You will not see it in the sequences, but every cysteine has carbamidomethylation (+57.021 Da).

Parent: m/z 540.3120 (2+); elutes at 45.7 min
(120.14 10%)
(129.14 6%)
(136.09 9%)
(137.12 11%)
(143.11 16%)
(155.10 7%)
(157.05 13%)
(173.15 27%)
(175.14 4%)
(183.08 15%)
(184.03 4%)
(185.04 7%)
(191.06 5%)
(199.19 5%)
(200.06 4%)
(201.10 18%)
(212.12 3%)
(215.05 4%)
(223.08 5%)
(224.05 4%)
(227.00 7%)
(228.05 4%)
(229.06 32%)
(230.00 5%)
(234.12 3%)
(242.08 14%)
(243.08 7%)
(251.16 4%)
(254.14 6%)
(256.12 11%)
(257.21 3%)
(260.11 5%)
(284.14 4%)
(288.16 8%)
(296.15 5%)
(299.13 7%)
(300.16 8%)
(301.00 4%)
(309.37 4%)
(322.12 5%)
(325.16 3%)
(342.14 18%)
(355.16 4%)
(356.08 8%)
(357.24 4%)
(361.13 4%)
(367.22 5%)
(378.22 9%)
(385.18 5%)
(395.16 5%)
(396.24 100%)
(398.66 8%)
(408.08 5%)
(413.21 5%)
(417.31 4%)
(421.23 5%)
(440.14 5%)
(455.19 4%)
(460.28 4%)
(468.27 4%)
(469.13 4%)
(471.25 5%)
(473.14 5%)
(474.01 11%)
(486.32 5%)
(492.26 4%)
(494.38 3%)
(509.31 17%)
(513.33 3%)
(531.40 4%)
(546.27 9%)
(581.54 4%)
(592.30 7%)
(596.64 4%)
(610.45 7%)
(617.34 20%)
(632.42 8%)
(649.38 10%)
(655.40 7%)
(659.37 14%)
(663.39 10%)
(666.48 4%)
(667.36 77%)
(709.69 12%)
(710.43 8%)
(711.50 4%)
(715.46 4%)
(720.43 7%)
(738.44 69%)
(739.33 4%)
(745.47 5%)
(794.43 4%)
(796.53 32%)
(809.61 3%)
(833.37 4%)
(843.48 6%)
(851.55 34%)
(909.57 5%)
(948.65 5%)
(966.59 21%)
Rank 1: LDLAGTLPGSK[Label:13C(6)15N(2)], 99%
Calculated mass: 1078.6114 Da; Error: -1.8 ppm; Intensity explained: 48%; Protein match: Proliferation marker protein Ki-67 (MKI67, P46013); Location: 1198-1208; Species: Homo sapiens; Measured neutral mass: 1078.609 Da
Fragment assignments: [(155.10, "y1"), (242.08, "y2"), (299.13, "y3"), (396.24, "y4"), (509.31, "y5"), (610.45, "y6"), (667.36, "y7"), (738.44, "y8"), (851.55, "y9"), (966.59, "y10"), (229.06, "b2"), (342.14, "b3"), (413.21, "b4"), (137.12, "y1-H2O"), (378.22, "y4-H2O"), (492.26, "y5-NH3"), (592.30, "y6-H2O"), (649.38, "y7-H2O"), (720.43, "y8-H2O"), (395.16, "b4-H2O"), (201.10, "a2"), (739.33, "y8 13C")]

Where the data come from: The sample is from Homo sapiens. Sample details: strain: HEK293 Flp-In T-REx; material: whole cell lysate; medium: SILAC DMEM high glucose with 10% dialyzed FBS; time: 72 h after siRNA transfection; silac mix: TRABD siRNA versus non-targeting siRNA. Enzymatic digestion was performed using trypsin. The spectra come from Orbitrap Ascend, and fragmentation was by HCD. The fragment scans are low resolution (about ±0.5 m/z).